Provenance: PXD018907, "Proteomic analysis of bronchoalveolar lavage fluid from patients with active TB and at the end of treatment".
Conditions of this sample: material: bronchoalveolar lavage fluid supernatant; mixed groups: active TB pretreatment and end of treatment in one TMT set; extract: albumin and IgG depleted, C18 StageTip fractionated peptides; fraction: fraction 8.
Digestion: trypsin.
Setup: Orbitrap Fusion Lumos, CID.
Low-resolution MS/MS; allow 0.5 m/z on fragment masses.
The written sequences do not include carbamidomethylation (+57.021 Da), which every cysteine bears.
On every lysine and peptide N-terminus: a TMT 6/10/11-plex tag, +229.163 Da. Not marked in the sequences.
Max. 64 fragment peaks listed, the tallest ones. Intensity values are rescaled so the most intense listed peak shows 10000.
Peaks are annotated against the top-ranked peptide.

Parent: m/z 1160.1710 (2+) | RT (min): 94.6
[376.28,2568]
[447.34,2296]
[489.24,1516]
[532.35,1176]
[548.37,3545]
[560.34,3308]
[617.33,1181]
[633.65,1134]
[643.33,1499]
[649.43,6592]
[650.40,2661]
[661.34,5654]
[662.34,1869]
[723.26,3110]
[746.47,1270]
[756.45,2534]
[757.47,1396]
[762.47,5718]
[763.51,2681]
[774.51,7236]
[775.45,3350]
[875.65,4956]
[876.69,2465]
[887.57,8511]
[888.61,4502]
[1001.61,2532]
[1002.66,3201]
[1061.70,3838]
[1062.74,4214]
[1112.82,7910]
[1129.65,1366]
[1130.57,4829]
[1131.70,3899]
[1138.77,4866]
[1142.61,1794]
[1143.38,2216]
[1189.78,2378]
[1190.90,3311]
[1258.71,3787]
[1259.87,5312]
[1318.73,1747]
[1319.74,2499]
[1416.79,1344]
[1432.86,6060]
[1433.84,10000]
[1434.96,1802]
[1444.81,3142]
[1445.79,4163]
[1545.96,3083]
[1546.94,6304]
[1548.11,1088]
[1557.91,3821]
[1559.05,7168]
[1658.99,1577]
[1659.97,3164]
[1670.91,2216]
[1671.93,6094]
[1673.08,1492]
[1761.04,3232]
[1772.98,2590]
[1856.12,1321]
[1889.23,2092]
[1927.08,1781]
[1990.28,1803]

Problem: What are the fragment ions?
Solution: 376.28 y1; 447.34 y2; 548.37 y3; 649.43 y4; 762.47 y5; 875.65 y6; 1061.70 y7; 1189.78 y8; 1318.73 y9; 1432.86 y10; 1545.96 y11; 1658.99 y12; 489.24 b3; 560.34 b4; 661.34 b5; 774.51 b6; 887.57 b7; 1001.61 b8; 1130.57 b9; 1258.71 b10; 1444.81 b11; 1557.91 b12; 1670.91 b13; 643.33 b5-H2O; 756.45 b6-H2O; 1856.12 b15-NH3; 1927.08 b16-NH3; 532.35 a4; 746.47 a6; 1416.79 a11; 650.40 y4 M+1; 662.34 b5 M+1; 757.47 b6-H2O M+1; 763.51 y5 M+1; 775.45 b6 M+1; 876.69 y6 M+1; 888.61 b7 M+1; 1131.70 b9 M+1

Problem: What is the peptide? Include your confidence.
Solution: TTGATLINEQWLLTTAK (near certain)

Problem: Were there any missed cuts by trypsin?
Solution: There are none.

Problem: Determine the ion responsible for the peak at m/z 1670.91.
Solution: That peak, m/z 1670.91, is b13: the first 13 residues (TTGATLINEQWLL), charge 1+.

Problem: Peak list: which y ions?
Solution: y1, y2, y3, y4, y5, y6, y7, y8, y9, y10, y11 and y12.